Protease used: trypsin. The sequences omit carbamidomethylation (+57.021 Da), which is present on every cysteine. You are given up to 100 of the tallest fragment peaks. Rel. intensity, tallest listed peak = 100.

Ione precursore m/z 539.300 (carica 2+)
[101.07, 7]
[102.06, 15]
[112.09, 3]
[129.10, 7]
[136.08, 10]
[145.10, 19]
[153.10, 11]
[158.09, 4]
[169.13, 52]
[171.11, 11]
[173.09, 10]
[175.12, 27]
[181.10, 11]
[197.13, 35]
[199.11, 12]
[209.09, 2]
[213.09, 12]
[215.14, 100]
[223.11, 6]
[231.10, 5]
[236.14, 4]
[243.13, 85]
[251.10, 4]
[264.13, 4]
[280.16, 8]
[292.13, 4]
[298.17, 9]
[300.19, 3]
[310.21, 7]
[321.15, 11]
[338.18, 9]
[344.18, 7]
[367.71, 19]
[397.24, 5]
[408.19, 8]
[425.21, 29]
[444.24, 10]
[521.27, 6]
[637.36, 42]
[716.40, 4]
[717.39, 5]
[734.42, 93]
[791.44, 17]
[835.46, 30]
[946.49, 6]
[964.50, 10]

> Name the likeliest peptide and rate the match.
LETPVLSYR (very strong, 99%)

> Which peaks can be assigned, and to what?
175.12: y1
338.18: y2
425.21: y3
637.36: y5
734.42: y6
367.71: y6 2+
835.46: y7
964.50: y8
243.13: b2
344.18: b3
158.09: y1-NH3
321.15: y2-NH3
408.19: y3-NH3
521.27: y4-NH3
716.40: y6-H2O
717.39: y6-NH3
946.49: y8-H2O
215.14: a2
169.13: int PV-CO
171.11: int TP-CO
181.10: int TP-H2O
197.13: int PV
199.11: int TP
213.09: int ET-H2O
223.11: int SY-CO
231.10: int ET
251.10: int SY
280.16: int TPV-H2O
298.17: int TPV
300.19: int VLS
310.21: int PVL
397.24: int PVLS
102.06: imm E
112.09: imm R-NH3
136.08: imm Y

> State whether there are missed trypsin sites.
No site was missed.

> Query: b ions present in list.
b2 and b3.

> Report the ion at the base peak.
At m/z 215.14: a2, corresponding to the first 2 residues (LE), charge 1+, minus CO.